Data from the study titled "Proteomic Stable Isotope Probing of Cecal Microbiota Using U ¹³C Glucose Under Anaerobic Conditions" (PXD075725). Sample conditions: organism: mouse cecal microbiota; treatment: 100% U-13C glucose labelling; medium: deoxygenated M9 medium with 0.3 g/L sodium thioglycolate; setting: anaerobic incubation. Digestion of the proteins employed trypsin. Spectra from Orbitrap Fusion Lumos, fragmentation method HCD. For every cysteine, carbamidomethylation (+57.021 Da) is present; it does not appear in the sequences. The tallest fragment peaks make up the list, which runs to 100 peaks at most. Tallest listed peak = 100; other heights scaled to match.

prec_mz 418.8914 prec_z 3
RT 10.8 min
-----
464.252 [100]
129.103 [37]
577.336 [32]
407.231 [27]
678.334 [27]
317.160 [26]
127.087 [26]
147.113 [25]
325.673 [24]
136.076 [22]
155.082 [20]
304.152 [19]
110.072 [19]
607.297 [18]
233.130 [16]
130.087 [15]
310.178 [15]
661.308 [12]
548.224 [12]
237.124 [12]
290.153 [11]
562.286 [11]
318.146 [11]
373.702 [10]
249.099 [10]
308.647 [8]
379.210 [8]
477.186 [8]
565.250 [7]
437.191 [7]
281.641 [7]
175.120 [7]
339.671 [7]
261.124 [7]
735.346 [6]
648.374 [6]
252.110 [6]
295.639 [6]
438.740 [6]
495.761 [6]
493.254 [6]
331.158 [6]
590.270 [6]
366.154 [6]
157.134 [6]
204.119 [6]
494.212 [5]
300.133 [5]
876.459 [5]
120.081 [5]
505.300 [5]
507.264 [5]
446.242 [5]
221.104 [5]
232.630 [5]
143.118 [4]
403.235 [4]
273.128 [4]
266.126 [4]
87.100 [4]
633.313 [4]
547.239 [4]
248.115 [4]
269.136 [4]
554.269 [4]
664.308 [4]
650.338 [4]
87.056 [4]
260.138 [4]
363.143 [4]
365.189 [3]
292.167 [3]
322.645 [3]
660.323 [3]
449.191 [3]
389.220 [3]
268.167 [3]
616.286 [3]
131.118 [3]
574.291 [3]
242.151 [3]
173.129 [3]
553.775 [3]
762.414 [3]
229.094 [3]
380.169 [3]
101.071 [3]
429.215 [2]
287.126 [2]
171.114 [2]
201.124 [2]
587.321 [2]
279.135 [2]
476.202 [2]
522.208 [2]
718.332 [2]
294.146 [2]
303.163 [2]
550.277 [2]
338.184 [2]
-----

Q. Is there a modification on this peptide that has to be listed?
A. No, none to report.

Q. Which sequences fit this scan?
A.
* IQHNNAIGPYK (99%)

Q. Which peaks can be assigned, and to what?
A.
464.252 → y4
129.103 → y1-H2O
577.336 → y5
407.231 → y3
678.334 → b6
127.087 → internal GP-CO
147.113 → y1
136.076 → Y immonium
155.082 → internal GP
304.152 → b5²⁺
110.072 → H immonium
607.297 → b5
233.130 → internal PY-CO
130.087 → y1-NH3
310.178 → y2
661.308 → b6-NH3
318.146 → internal GPY
379.210 → b3
437.191 → internal HNNA
339.671 → b6²⁺
261.124 → internal PY
648.374 → y6
252.110 → internal HN
295.639 → b5-NH3²⁺
493.254 → b4
331.158 → b6-NH3²⁺
590.270 → b5-NH3
366.154 → internal HNN
204.119 → y3²⁺
494.212 → internal QHNN
300.133 → internal NNA
876.459 → y8
507.264 → y9²⁺
446.242 → y4-H2O
232.630 → y4²⁺
143.118 → internal IG-CO
266.126 → internal QH
650.338 → a6
87.056 → N immonium
292.167 → y2-H2O
660.323 → b6-H2O
389.220 → y3-H2O
268.167 → internal IGP
242.151 → b2
762.414 → y7
229.094 → internal NN
380.169 → internal QHN
101.071 → Q immonium
171.114 → internal IG

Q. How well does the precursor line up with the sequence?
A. Computed m/z 418.8912, giving +0.6 ppm error.